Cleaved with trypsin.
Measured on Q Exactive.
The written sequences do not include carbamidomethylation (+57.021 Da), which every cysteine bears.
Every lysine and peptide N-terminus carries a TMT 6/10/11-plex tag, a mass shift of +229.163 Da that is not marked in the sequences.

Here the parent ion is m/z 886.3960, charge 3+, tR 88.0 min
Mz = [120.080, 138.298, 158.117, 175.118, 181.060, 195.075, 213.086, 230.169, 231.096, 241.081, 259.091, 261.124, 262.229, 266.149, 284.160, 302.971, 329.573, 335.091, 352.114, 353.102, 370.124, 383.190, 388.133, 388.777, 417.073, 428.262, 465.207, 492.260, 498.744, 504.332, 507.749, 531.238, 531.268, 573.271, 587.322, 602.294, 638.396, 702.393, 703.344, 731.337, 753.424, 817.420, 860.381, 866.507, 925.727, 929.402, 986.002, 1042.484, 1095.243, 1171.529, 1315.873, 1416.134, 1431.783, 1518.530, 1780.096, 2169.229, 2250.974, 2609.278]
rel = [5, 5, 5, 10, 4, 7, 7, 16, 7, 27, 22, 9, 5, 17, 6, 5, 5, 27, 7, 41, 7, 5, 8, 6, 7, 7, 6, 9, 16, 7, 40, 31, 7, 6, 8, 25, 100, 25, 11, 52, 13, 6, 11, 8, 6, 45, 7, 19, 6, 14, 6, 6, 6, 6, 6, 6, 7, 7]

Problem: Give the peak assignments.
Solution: y1 = 175.118, tag ion = 230.169, internal EEE-H2O = 370.124, internal DPLG = 383.190, internal EEE = 388.133, y4-CH4SO = 428.262, y4 = 492.260, b4 = 602.294, y6-CH4SO = 638.396, y6 = 702.393, a5 = 703.344, b5 = 731.337, y7-CH4SO = 753.424, y7 = 817.420, b6 = 860.381, y8-CH4SO = 866.507, b7-H3PO4 = 929.402, b8-H3PO4 = 1042.484, b9-H3PO4 = 1171.529

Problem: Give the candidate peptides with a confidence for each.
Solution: GEDAEES(ph)LEEEEALDPLGIM(ox)R, 99%

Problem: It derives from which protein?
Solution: HCLS1-binding protein 3 (HS1BP3, Q53T59), residues 188 to 208.